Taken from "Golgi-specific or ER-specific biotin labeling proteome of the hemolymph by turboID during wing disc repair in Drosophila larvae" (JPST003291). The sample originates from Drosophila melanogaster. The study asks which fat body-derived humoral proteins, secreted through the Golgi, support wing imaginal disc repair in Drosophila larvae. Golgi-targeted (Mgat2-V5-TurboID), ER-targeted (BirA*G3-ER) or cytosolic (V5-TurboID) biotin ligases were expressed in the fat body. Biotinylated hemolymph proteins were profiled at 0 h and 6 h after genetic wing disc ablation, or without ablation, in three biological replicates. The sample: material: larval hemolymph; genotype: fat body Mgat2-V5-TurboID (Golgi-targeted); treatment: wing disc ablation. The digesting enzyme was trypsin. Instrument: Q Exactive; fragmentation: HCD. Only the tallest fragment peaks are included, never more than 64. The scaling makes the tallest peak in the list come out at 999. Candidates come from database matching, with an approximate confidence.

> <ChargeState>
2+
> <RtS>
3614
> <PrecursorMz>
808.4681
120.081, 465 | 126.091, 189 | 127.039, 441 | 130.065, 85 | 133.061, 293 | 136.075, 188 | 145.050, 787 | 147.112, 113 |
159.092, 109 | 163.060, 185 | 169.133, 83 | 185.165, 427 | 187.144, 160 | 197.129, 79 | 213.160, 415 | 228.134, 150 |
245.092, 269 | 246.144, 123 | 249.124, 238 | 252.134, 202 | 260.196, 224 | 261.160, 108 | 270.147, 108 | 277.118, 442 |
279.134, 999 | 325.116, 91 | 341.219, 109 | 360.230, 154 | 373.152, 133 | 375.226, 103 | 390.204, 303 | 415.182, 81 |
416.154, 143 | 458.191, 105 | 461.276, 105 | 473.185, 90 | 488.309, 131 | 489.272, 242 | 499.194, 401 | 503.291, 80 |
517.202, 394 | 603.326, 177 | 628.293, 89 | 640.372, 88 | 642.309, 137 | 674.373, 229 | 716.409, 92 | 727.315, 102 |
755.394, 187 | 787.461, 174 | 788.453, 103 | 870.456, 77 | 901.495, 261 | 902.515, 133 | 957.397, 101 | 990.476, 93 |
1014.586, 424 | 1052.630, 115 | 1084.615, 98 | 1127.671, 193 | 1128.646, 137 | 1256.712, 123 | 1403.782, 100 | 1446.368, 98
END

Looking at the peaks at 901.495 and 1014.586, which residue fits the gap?
Observed 113.091, residue mass 113.084, matched to leucine or isoleucine (L/I).

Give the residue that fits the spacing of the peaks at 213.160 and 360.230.
The two peaks differ by 147.070; this matches phenylalanine (F), residue mass 147.068.

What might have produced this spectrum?
VLFEILNLADLDIK [secure, 99%]

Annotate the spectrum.
imm. F 120.081; y1 147.112; a2 185.165; b2 213.160; y2 260.196; internal ILN 341.219; b3 360.230; y3 375.226; internal LFE 390.204; internal ADLD 415.182; a4 461.276; y4 488.309; b4 489.272; internal LFEI 503.291; y6 674.373; y7 787.461; y8 901.495; y9 1014.586; y10 1127.671; b10 1128.646; y11 1256.712; y12 1403.782

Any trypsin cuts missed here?
None were missed.